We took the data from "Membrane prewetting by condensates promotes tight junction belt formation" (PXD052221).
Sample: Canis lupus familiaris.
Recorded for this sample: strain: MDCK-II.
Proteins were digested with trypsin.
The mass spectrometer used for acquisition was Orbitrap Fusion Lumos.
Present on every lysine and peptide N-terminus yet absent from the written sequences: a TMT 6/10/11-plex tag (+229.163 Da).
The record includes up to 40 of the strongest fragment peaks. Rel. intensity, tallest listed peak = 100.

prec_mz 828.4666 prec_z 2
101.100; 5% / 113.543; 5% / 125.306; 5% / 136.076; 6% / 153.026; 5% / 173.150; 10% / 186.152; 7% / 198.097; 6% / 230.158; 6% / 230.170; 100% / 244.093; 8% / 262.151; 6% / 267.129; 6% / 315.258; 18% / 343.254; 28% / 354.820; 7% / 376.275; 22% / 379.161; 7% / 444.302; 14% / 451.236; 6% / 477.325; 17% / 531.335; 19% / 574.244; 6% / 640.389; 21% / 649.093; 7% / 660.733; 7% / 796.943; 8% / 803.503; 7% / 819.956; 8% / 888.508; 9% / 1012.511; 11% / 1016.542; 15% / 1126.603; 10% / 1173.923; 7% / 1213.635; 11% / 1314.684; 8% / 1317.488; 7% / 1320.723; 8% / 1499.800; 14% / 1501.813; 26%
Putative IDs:
* LTSLNEEYTK (confident, 99%)
Modifications: only the fixed ones | Explained intensity: 56% | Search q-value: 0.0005 | Measured neutral mass: 1654.919 Da | Order taken from the database: N5-E7
What each peak is: 230.170 = intact tag | 343.254 = b1 | 376.275 = y1 | 640.389 = y3 | 531.335 = b3 | 315.258 = a1 | 477.325 = y2 | 1016.542 = b7 | 444.302 = b2 | 1012.511 = y6 | 819.956 = precursor-NH3 2+ | 136.076 = imm. Y